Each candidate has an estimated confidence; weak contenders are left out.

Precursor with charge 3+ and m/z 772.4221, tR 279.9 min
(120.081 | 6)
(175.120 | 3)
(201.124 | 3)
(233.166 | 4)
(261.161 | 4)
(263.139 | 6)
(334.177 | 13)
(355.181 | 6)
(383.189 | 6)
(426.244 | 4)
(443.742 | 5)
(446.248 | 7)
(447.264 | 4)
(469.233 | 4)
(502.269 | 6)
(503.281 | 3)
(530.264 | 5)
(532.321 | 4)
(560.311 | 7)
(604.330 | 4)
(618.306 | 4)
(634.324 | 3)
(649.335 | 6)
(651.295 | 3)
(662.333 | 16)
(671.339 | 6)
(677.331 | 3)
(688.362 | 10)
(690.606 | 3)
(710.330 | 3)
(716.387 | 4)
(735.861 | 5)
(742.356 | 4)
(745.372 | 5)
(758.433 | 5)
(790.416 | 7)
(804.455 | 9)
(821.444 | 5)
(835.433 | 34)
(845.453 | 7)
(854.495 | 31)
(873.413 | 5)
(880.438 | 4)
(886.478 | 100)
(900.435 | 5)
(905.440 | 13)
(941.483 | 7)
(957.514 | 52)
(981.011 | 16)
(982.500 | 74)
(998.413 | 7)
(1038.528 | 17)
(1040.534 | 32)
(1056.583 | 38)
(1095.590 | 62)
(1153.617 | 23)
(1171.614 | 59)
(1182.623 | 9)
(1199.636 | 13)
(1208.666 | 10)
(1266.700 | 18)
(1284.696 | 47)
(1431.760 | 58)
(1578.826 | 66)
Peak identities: 175.120 -> y_1; 532.321 -> y_4; 886.478 -> y_7; 443.742 -> y_7++; 957.514 -> y_8; 1056.583 -> y_9; 1171.614 -> y_10; 1284.696 -> y_11; 1431.760 -> y_12; 716.387 -> y_12++; 1578.826 -> y_13; 981.011 -> y_17++; 233.166 -> FL-CO internal; 261.161 -> FL internal; 530.264 -> PDAVF internal; 677.331 -> PDAVFF internal; 120.081 -> Imm-F
Best match: GLLAPDAVFFLDVAPQETQKR 0.99
Calculated mass: 2314.2321 Da
Matched intensity: 47%
Bond coverage: 10 of 20
From protein: dTMP kinase (BN1205_050860, B9Q3B9)
Location: 172-192
Species: Toxoplasma gondii
Observed mass: 2314.244 Da
Order taken from the database: G1-A4, P5-V8, P15-E17, T18-K20

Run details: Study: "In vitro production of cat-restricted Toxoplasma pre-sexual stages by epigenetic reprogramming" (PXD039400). Organisms in this study: Homo sapiens and Toxoplasma gondii RH. Experimental condition: strain: RH AP2XII-1 mAID / AP2XI-2 mAID; material: infected human foreskin fibroblast cells; genotype: AP2XII-1 and AP2XI-2 conditional double knockdown (auxin-inducible degron); treatment: indole-3-acetic acid (AP2 depletion); time: 48 h; medium: DMEM with 10% fetal bovine serum. The proteins were cleaved with trypsin. MS instrument: Q Exactive HF.